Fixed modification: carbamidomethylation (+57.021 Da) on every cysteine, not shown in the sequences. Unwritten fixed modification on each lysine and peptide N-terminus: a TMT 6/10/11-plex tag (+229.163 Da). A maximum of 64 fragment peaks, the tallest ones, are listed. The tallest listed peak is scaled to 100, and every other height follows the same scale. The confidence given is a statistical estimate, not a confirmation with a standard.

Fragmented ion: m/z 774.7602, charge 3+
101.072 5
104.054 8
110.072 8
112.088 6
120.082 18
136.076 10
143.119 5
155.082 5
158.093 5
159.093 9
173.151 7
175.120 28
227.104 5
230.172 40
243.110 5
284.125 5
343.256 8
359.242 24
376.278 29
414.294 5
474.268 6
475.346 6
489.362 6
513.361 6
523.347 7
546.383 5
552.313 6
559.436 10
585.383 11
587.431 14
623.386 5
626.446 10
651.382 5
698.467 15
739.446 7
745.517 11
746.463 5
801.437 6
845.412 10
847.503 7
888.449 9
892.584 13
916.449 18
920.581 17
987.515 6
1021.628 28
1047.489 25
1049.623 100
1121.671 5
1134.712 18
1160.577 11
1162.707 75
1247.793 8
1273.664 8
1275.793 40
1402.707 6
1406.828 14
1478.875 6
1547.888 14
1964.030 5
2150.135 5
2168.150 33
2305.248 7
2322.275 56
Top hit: KWFELIMANQEDLAR (confidence 0.99)
Modified residues: only the fixed ones
Cleavages seen: 10 of 14
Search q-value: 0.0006
Source protein: NADP-dependent succinate-semialdehyde dehydrogenase I (gabD3, Q0K100)
Neutral mass: 2321.259 Da
Residues whose order the peaks leave open: W2-F3, N9-E11, L13-A14
Matched peaks: 175.120 [y(1)], 359.242 [y(3)], 474.268 [y(4)], 845.412 [y(7)], 916.449 [y(8)], 1047.489 [y(9)], 1160.577 [y(10)], 1273.664 [y(11)], 1402.707 [y(12)], 587.431 [b(1)], 920.581 [b(3)], 1049.623 [b(4)], 1162.707 [b(5)], 1275.793 [b(6)], 1406.828 [b(7)], 739.446 [b(8)++], 1964.030 [b(12)], 158.093 [y(1)-NH3], 559.436 [a(1)], 745.517 [a(2)], 892.584 [a(3)], 1021.628 [a(4)], 1134.712 [a(5)], 1247.793 [a(6)], 2322.275 [precursor], 243.110 [NQ internal], 101.072 [imm(Q)], 104.054 [imm(M)], 112.088 [imm(R-NH3)], 120.082 [imm(F)], 159.093 [imm(W)], 230.172 [intact tag]

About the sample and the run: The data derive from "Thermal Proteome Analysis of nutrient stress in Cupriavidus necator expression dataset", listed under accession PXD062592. The sample material stems from Cupriavidus necator H16. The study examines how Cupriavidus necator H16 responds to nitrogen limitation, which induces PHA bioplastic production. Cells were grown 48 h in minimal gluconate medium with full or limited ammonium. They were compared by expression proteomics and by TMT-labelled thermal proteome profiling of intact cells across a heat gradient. Conditions of this sample: strain: H16; material: cells. The enzyme used for digestion was trypsin. Spectrometer: Q Exactive. Fragment m/z values are singly charged equivalents where a charge could be assigned, and as recorded otherwise.